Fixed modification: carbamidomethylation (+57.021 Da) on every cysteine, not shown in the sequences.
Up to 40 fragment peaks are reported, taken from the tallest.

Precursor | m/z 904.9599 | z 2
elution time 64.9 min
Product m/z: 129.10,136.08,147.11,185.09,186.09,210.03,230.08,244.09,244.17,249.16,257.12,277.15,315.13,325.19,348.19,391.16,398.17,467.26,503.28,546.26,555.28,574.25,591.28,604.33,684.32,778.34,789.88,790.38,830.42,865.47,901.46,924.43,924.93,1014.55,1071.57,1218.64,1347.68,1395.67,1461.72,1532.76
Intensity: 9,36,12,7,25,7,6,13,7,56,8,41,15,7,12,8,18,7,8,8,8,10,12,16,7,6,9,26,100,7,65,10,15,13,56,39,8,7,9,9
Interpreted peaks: 147.11 [y1], 503.28 [y4], 604.33 [y5], 830.42 [y7], 901.46 [y8], 1014.55 [y9], 1071.57 [y10], 1218.64 [y11], 1347.68 [y12], 1461.72 [y13], 1532.76 [y14], 277.15 [b2], 348.19 [b3], 591.28 [b5], 129.10 [y1-H2O], 574.25 [b5-NH3], 778.34 [b7-NH3], 249.16 [a2], 186.09 [int(AN)], 244.09 [int(NE)], 315.13 [int(ANE)], 391.16 [int(NEF)], 555.28 [int(PETNL)], 684.32 [int(PETNLE)], 136.08 [imm. Y]
First choice: YLANEFGLAPETNLEK
P(correct): 99%
Other contenders: nothing close
Molecular formula: C82H125N19O27
Precursor error: +3.3 ppm
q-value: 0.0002
Organism: Porites lobata
Residues whose order the peaks leave open: Y1-L2, P10-E11, N13-E15

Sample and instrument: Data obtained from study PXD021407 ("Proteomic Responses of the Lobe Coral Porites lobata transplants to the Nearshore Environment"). Sample source (organism): Porites lobata. Sample details: material: coral fragment; extract: host S9 post-mitochondrial protein fraction, tryptic digest. The enzyme used for digestion was trypsin. The instrument was Q Exactive, and the fragmentation method was HCD.